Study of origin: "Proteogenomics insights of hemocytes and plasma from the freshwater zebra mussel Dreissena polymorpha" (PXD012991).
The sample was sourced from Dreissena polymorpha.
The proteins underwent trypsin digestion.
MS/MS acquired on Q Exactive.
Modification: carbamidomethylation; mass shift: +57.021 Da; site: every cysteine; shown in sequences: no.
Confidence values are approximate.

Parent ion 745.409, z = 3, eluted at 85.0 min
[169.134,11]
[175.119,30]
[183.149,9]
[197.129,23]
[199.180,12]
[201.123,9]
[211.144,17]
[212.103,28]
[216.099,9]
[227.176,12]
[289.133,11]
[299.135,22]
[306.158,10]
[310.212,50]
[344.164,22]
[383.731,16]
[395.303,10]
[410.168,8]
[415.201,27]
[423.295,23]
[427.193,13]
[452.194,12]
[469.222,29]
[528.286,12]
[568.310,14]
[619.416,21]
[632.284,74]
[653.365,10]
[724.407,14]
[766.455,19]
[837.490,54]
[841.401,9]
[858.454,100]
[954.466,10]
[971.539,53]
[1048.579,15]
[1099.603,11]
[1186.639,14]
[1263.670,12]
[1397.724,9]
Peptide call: IPVLPVM[Oxidation]APNSQLLLYYMR 98%
Modifications: oxidation on M7; Theoretical neutral mass: 2233.2003 Da; Bonds covered: 14 of 18; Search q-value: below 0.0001; Source protein: Alpha-2-macroglobulin (DPMN_107739, A0A9D4K7I7); Measured neutral mass: 2233.205 Da; Stretches of unproven order: I1-P2, P5-V6, P9-N10
Peak assignments:
[169.134,11] = int PV-CO
[175.119,30] = y1
[183.149,9] = a2
[197.129,23] = int PV
[199.180,12] = int LL-CO
[201.123,9] = none
[211.144,17] = b2
[212.103,28] = int PN
[216.099,9] = int SQ
[227.176,12] = int LL
[289.133,11] = y2-NH3
[299.135,22] = int PNS
[306.158,10] = y2
[310.212,50] = b3
[344.164,22] = int PVM[Oxidation]
[383.731,16] = none
[395.303,10] = a4
[410.168,8] = none
[415.201,27] = int PVM[Oxidation]A
[423.295,23] = b4
[427.193,13] = int PNSQ
[452.194,12] = y3-NH3
[469.222,29] = y3
[528.286,12] = none
[568.310,14] = none
[619.416,21] = b6
[632.284,74] = y4
[653.365,10] = int PVLPVM[Oxidation]
[724.407,14] = none
[766.455,19] = b7
[837.490,54] = b8
[841.401,9] = none
[858.454,100] = y6
[954.466,10] = none
[971.539,53] = y7
[1048.579,15] = b10
[1099.603,11] = y8
[1186.639,14] = y9
[1263.670,12] = b12
[1397.724,9] = y11